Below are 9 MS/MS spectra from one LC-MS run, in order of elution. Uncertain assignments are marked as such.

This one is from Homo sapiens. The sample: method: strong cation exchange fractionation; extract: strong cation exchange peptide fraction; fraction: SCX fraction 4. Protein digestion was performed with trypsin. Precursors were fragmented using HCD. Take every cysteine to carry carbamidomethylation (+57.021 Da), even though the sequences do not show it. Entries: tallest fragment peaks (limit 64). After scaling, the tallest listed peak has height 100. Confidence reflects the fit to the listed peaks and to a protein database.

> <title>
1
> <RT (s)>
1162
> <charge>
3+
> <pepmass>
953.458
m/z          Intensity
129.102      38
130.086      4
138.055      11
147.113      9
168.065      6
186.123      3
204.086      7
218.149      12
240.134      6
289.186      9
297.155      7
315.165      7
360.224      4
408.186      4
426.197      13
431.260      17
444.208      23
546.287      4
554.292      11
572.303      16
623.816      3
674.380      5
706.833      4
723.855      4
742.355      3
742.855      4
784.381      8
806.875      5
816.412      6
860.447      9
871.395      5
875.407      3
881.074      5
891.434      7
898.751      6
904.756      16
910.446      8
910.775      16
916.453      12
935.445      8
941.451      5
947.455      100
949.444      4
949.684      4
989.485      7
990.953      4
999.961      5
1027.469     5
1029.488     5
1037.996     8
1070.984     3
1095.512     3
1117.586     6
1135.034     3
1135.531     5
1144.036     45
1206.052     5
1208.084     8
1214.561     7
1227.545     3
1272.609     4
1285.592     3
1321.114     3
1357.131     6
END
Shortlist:
- EGKEKPDQDAEGKAEEKEGEKDAAAAK (confidence 0.99)
Modifications: none
Protein: Brain acid soluble protein 1 (BASP1, P80723)
Location: 53-79
Measured neutral mass: 2857.352 Da
Annotated peaks:
947.455 → prec-H2O(3+)
1144.036 → y(22)(2+)
129.102 → y(1)-H2O
444.208 → b(4)
431.260 → y(5)
572.303 → b(5)
910.775 → y(26)(3+) 13C
426.197 → b(4)-H2O
916.453 → y(18)(2+)
218.149 → y(2)
554.292 → b(5)-H2O
860.447 → y(9)
289.186 → y(3)
147.113 → y(1)
910.446 → y(26)(3+)
1037.996 → y(20)(2+)
1208.084 → y(23)(2+)
784.381 → b(7)
935.445 → b(17)(2+)
297.155 → b(3)-H2O
315.165 → b(3)
989.485 → y(10)
891.434 → y(25)(3+)
1214.561 → b(22)(2+)
816.412 → y(16)(2+)
1117.586 → y(11)
999.961 → b(18)(2+)
1135.531 → y(22)-NH3(2+)
1027.469 → b(9)
871.395 → b(16)(2+)
1206.052 → b(22)-NH3(2+)
806.875 → b(15)(2+)
674.380 → y(7)
1029.488 → y(20)-NH3(2+)
706.833 → b(13)(2+)
723.855 → y(14)(2+)
130.086 → y(1)-NH3
990.953 → b(18)-H2O(2+)
1272.609 → y(24)(2+)
742.855 → b(14)(2+) 13C
546.287 → y(6)
360.224 → y(4)
623.816 → y(12)(2+)
1321.114 → b(25)(2+)
186.123 → int GK
1135.034 → y(22)-H2O(2+)
1095.512 → y(21)(2+)
742.355 → b(14)(2+)
1285.592 → b(24)(2+)
1227.545 → b(11)

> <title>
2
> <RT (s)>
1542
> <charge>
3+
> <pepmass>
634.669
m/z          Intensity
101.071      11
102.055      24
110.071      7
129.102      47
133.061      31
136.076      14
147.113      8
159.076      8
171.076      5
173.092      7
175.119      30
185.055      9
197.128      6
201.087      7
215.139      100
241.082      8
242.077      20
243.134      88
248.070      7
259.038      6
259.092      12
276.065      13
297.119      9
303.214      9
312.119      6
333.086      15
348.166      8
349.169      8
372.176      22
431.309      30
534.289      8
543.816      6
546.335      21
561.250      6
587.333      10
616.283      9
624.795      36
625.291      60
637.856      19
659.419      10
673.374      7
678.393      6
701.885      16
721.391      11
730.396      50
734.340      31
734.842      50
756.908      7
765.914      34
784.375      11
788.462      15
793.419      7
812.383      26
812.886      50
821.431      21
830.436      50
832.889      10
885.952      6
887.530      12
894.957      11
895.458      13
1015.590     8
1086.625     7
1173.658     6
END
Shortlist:
- LEEAGGATSAQVELN[+0.9840]KKR (confidence 0.99)
Modifications: deamidation on N15
Protein: Myosin-8 (MYH8, P13535)
Location: 1153-1170
Measured neutral mass: 1900.985 Da
Annotated peaks:
215.139 → a(2)
243.134 → b(2)
730.396 → y(14)(2+)
830.436 → y(16)(2+)
765.914 → y(15)(2+)
175.119 → y(1)
431.309 → y(3)
102.055 → imm(E)
372.176 → b(3)
821.431 → y(16)-H2O(2+)
546.335 → y(4)
637.856 → y(11)(2+)
701.885 → y(13)(2+)
788.462 → y(6)
895.458 → y(17)(2+) 13C
259.092 → int EE
887.530 → y(7)
101.071 → imm(Q)
894.957 → y(17)(2+)
721.391 → y(14)-H2O(2+)
587.333 → y(10)(2+)
659.419 → y(5)
303.214 → y(2)
1015.590 → y(8)
241.082 → int EE-H2O
159.076 → int SA
1086.625 → y(9)
173.092 → int AT
673.374 → y(12)(2+)
756.908 → y(15)-H2O(2+)
201.087 → int EA
1173.658 → y(10)
543.816 → y(9)(2+)
885.952 → y(17)-H2O(2+)

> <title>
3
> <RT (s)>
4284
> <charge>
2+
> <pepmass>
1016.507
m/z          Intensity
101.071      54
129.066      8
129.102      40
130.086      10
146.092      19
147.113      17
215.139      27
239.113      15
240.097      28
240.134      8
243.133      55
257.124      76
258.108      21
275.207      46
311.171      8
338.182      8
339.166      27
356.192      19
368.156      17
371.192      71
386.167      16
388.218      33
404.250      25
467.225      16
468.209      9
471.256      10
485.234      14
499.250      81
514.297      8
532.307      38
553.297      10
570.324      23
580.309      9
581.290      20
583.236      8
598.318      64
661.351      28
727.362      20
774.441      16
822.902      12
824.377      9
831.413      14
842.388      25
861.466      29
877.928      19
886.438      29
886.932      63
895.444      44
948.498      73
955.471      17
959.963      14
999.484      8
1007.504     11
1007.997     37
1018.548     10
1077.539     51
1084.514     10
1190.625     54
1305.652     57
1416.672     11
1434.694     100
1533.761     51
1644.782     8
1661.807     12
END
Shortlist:
- LEQQVEDLESSLEQEKK (confidence 0.99)
Modifications: none
Protein: Myosin-3 (MYH3, P11055)
Location: 1028-1044
Measured neutral mass: 2030.999 Da
Annotated peaks:
1434.694 → y(12)
499.250 → b(4)
257.124 → int QQ
948.498 → y(8)
371.192 → b(3)
598.318 → b(5)
886.932 → y(15)-NH3(2+)
1305.652 → y(11)
243.133 → b(2)
101.071 → imm(Q)
1190.625 → y(10)
1533.761 → y(13)
1077.539 → y(9)
275.207 → y(2)
895.444 → y(15)(2+)
129.102 → y(1)-H2O
532.307 → y(4)
1007.997 → prec-NH3(2+)
861.466 → y(7)
886.438 → y(15)-H2O(2+)
661.351 → y(5)
240.097 → int EQ-H2O
215.139 → a(2)
404.250 → y(3)
842.388 → b(7)
570.324 → a(5)
258.108 → int EQ
581.290 → b(5)-NH3
727.362 → b(6)
356.192 → int QQV
147.113 → y(1)
955.471 → b(8)
368.156 → int EQQ-H2O
386.167 → int EQQ
774.441 → y(6)
485.234 → int EQQV
959.963 → y(16)(2+)
831.413 → y(14)(2+)
1661.807 → y(14)
822.902 → y(14)-NH3(2+)
1416.672 → y(12)-H2O
1007.504 → prec-H2O(2+)
130.086 → y(1)-NH3
1084.514 → b(9)
471.256 → a(4)
824.377 → b(7)-H2O
580.309 → b(5)-H2O
1644.782 → y(14)-NH3
514.297 → y(4)-H2O

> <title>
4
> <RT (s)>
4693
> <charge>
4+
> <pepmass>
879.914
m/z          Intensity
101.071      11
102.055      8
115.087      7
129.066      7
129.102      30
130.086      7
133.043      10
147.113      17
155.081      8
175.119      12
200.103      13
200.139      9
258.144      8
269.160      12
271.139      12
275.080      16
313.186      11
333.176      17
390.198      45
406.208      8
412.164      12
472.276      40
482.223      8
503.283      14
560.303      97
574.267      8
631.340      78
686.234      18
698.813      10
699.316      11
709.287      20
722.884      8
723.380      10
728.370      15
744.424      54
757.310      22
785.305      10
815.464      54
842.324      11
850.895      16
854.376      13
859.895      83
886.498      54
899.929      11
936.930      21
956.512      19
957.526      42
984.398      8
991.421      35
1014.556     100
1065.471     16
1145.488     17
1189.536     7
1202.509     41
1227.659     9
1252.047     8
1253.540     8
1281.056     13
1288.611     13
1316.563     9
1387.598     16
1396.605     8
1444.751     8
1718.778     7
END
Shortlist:
- GSEGSPGHPGQPGPPGPPGAPGPCCGGVGAAAIAGIGGEK (confidence 0.99)
Modifications: only the fixed ones
Protein: Collagen alpha-1(III) chain (COL3A1, P02461)
Location: 1173-1212
Measured neutral mass: 3515.627 Da
Annotated peaks:
1014.556 → y(12)
560.303 → y(6)
859.895 → b(20)(2+)
631.340 → y(7)
886.498 → y(10)
815.464 → y(9)
744.424 → y(8)
390.198 → y(4)
957.526 → y(11)
1202.509 → b(27)(2+)
991.421 → b(11)
129.102 → y(1)-H2O
936.930 → b(22)(2+)
709.287 → b(8)
147.113 → y(1)
1145.488 → b(13)
333.176 → y(3)
850.895 → b(20)-H2O(2+)
275.080 → int CGG
1065.471 → b(24)(2+)
503.283 → y(5)
200.103 → int GAA
412.164 → int PGPC
271.139 → int GGVG
101.071 → imm(Q)
899.929 → y(20)(2+)
699.316 → b(16)(2+) 13C
313.186 → int AIAG
698.813 → b(16)(2+)
133.043 → imm(C(cam))
1227.659 → y(15)
102.055 → imm(E)
406.208 → int PGPPG
258.144 → y(2)-H2O
155.081 → int PG
1252.047 → b(28)(2+)
1718.778 → b(20)
130.086 → y(1)-NH3
129.066 → int GA

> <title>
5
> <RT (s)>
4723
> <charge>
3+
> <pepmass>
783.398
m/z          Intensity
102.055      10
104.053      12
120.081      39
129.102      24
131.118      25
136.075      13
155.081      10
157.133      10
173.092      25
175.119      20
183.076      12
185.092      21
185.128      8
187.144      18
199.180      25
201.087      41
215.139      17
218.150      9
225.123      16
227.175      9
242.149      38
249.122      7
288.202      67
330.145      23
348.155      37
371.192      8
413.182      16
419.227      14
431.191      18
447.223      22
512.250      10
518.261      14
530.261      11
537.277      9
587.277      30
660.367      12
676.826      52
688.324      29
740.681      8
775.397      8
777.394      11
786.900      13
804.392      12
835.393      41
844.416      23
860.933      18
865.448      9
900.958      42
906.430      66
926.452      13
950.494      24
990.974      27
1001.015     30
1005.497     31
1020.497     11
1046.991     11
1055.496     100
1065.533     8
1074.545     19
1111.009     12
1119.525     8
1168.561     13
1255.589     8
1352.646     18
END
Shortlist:
- EAFTVIDQN[+0.9840]RDGIIDKEDLR (confidence 0.50)
- EAFTVIDQ[+0.9840]NRDGIIDKEDLR (confidence 0.45)
Same sequence; the site is what is uncertain.
Protein: Myosin regulatory light chain 11 (MYL11, Q96A32)
Location: 32-51
Measured neutral mass: 2347.172 Da
Annotated peaks (first sequence):
288.202 → y(2)
900.958 → y(15)(2+)
201.087 → b(2)
120.081 → imm(F)
348.155 → b(3)
1001.015 → y(17)(2+)
173.092 → a(2)
950.494 → y(16)(2+)
844.416 → y(14)(2+)
330.145 → b(3)-H2O
175.119 → y(1)
1074.545 → y(18)(2+)
431.191 → b(4)-H2O
419.227 → int AFTV
786.900 → y(13)(2+)
660.367 → y(5)
183.076 → b(2)-H2O
777.394 → prec-H2O(3+)
530.261 → b(5)-H2O
102.055 → a(1)
775.397 → y(6)

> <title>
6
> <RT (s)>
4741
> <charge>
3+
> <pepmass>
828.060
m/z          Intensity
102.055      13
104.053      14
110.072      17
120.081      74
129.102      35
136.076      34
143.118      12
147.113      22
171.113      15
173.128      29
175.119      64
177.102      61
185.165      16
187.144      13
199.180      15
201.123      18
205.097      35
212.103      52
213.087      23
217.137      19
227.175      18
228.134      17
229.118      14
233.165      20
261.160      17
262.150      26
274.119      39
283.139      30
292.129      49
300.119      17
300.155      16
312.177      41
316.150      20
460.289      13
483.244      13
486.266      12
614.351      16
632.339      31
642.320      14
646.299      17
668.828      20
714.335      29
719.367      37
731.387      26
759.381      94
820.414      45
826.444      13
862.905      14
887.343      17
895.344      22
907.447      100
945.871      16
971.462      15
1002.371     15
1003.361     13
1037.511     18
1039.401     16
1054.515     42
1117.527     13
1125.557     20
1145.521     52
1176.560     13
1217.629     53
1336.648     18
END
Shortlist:
- RTDICLPDSSPNAFSTSGDVVSR via the M+1 peak (confidence 0.90)
Modifications: only the fixed ones
Protein: Protein salvador homolog 1 (SAV1, Q9H4B6)
Location: 47-69
Measured neutral mass: 2481.158 Da (M+1 peak)
Annotated peaks:
907.447 → y(9)
759.381 → b(6)
120.081 → imm(F)
175.119 → y(1)
212.103 → int PN
1145.521 → b(10)
820.414 → y(8)
1054.515 → y(10)
719.367 → y(7)
632.339 → y(6)
283.139 → int PNA
714.335 → b(13)(2+)
262.150 → y(2)
731.387 → a(6)
213.087 → int PD
668.828 → y(13)(2+)
1125.557 → y(11)
201.123 → int DI-CO
1336.648 → y(13)
300.119 → int PDS
646.299 → b(5)
971.462 → b(8)
229.118 → int DI
460.289 → y(4)
1117.527 → a(10)
486.266 → b(4)

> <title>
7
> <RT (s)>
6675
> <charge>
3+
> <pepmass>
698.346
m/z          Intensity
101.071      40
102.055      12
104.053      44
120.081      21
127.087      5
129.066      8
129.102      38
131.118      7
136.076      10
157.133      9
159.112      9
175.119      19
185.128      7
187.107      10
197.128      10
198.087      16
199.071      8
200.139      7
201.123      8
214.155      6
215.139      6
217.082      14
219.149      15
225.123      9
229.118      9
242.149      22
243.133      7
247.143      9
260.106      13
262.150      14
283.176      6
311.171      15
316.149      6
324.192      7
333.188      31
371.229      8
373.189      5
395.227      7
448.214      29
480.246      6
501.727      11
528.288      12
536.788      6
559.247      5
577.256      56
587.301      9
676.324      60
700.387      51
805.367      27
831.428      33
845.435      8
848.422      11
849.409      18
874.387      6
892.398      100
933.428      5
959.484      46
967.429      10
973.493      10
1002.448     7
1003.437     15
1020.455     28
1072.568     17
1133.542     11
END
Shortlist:
- KLETDLMQLQSEVEDASR via the M+1 peak (confidence 0.90)
Modifications: none
Protein: Myosin-3 (MYH3, P11055)
Location: 1730-1747
Measured neutral mass: 2092.016 Da (M+1 peak)
Annotated peaks:
892.398 → y(8)
676.324 → y(6)
577.256 → y(5)
700.387 → b(6)
959.484 → b(8)
104.053 → imm(M)
101.071 → imm(Q)
831.428 → b(7)
333.188 → y(3)
448.214 → y(4)
1020.455 → y(9)
805.367 → y(7)
242.149 → int QL
175.119 → y(1)
1072.568 → b(9)
1003.437 → y(9)-NH3
262.150 → y(2)
217.082 → int TD
260.106 → int MQ
102.055 → imm(E)
1133.542 → y(10)
501.727 → y(9)-H2O(2+)
587.301 → b(5)
229.118 → int DL
225.123 → int LE-H2O
371.229 → b(3)
199.071 → int TD-H2O
201.123 → int DL-CO
1002.448 → y(9)-H2O
243.133 → int LE
214.155 → int QL-CO
536.788 → b(9)(2+)
874.387 → y(8)-H2O
480.246 → b(8)(2+)
215.139 → int LE-CO
316.149 → int SEV
373.189 → int LMQ
559.247 → y(5)-H2O

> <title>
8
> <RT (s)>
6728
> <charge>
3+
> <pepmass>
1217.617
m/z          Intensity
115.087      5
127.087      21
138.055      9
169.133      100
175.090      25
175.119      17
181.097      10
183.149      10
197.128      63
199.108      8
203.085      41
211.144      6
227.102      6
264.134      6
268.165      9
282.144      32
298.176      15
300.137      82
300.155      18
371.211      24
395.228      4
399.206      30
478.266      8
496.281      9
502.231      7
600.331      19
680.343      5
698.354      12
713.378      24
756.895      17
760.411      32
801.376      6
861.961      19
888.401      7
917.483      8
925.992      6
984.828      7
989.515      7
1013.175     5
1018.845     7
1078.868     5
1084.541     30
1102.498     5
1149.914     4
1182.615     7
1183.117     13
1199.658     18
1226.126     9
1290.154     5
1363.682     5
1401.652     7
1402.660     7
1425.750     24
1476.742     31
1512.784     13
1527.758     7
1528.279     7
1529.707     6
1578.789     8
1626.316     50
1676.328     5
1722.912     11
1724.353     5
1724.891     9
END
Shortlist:
- AMPVPTTPEFQSPVTTDQPISPEPITQPSCIKR via the M+1 peak (confidence 0.90)
Modifications: only the fixed ones
Protein: Mediator of DNA damage checkpoint protein 1 (MDC1, Q14676)
Location: 1691-1723
Measured neutral mass: 3649.829 Da (M+1 peak)
Annotated peaks:
169.133 → int PV-CO
300.137 → b(3)
197.128 → int PV
1626.316 → y(29)(2+)
203.085 → b(2)
282.144 → int PTT-H2O
760.411 → y(6)
1476.742 → y(26)(2+)
399.206 → b(4)
175.090 → a(2)
713.378 → y(12)(2+)
371.211 → a(4)
1425.750 → y(12)
600.331 → y(10)(2+)
861.961 → y(15)(2+)
300.155 → int PTT
1199.658 → y(10)
175.119 → y(1)
756.895 → y(13)(2+)
298.176 → int VPT
1512.784 → y(13)
1183.117 → y(21)(2+) 13C
698.354 → b(7)
1722.912 → y(15)
183.149 → int PI-CO
181.097 → int PT-H2O
1226.126 → y(22)(2+)
199.108 → int PT
917.483 → y(16)-NH3(2+)
1182.615 → y(21)(2+)
989.515 → y(8)
502.231 → int PEFQ
211.144 → int PI
925.992 → y(16)(2+)
227.102 → int PE
1363.682 → y(24)(2+)
1290.154 → y(23)(2+)
680.343 → b(7)-H2O
395.228 → int PVPT
1149.914 → y(31)(3+)

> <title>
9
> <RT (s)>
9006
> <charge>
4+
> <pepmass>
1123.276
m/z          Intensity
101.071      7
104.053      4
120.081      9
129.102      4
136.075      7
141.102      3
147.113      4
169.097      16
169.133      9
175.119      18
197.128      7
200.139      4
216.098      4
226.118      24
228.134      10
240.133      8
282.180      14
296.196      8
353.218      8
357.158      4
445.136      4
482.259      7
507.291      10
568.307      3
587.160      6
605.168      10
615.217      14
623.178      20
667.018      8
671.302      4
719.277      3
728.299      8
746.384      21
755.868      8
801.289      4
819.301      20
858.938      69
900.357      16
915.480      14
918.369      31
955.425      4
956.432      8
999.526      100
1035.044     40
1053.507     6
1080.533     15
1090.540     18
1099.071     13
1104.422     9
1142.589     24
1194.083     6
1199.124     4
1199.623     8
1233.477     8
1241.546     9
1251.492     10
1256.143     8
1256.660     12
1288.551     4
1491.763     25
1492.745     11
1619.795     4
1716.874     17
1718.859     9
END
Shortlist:
- EMDSCPVVGEFPCQNDINLSQAPALPQPEVIQNMTEFKR via the M+1 peak (confidence 0.35)
- EMDSCPVVGEFPCQN[+0.9840]DINLSQAPALPQPEVIQNMTEFKR (confidence 0.25)
- EMDSCPVVGEFPCQ[+0.9840]NDINLSQAPALPQPEVIQNMTEFKR (confidence 0.15)
- EMDSCPVVGEFPCQNDIN[+0.9840]LSQAPALPQPEVIQNMTEFKR (confidence 0.10)
Protein: Insulin-degrading enzyme (IDE, P14735)
Location: 962-1000
Measured neutral mass: 4489.075 Da (M+1 peak)
Annotated peaks (first sequence):
999.526 → y(17)(2+)
858.938 → y(14)(2+)
1035.044 → y(18)(2+)
918.369 → b(8)
1491.763 → y(12)
1142.589 → y(20)(2+)
226.118 → int PQ
746.384 → y(12)(2+)
623.178 → b(5)
819.301 → b(7)
175.119 → y(1)
1716.874 → y(14)
900.357 → b(8)-H2O
169.097 → int AP
915.480 → y(15)(2+)
282.180 → int PAL
615.217 → int PCQND
1099.071 → y(19)(2+)
1251.492 → b(11)
605.168 → b(5)-H2O
507.291 → int PALPQ
228.134 → int IN
120.081 → imm(F)
169.133 → int PV-CO
1104.422 → b(10)
353.218 → int PVVG
1199.623 → y(21)(2+) 13C
240.133 → int APA
1256.143 → y(22)(2+)
1233.477 → b(11)-H2O
728.299 → int PCQNDI
296.196 → int PVV
101.071 → imm(Q)
482.259 → int PVVGE
197.128 → int PV
1053.507 → y(8)
216.098 → int SQ
200.139 → int IN-CO
801.289 → b(7)-H2O
445.136 → b(4)-H2O
357.158 → int CPV
104.053 → imm(M)
1199.124 → y(21)(2+)
141.102 → int AP-CO